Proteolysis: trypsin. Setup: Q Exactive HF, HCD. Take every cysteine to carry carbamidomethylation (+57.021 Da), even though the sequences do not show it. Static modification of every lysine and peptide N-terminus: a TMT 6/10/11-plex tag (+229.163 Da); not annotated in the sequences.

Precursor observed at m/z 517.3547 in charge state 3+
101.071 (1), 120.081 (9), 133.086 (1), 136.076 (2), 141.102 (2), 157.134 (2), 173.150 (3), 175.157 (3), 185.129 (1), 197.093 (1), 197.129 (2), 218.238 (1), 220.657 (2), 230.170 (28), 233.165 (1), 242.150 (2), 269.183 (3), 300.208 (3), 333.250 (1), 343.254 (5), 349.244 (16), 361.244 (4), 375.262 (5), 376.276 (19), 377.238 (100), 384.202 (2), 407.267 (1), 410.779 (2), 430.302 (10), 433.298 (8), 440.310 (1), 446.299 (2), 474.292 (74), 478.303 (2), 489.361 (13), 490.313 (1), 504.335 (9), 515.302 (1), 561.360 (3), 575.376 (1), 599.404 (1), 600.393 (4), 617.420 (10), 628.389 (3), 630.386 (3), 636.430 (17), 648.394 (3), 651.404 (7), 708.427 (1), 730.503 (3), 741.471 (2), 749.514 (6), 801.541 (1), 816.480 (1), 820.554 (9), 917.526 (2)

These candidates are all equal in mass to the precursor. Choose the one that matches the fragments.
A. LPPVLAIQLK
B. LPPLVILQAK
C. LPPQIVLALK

Choice A, LPPVLAIQLK. The b and y ion matches total 10 for A, 6 for B and 4 for C.

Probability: 99%
Explained peaks: {"101.071": "imm(Q)", "230.170": "intact tag", "343.254": "b1", "376.276": "y1", "407.267": "internal-PPVL", "440.310": "b2", "478.303": "internal-PPVLA", "489.361": "y2", "600.393": "y3-NH3", "617.420": "y3", "636.430": "b4", "730.503": "y4", "749.514": "b5", "801.541": "y5", "820.554": "b6"}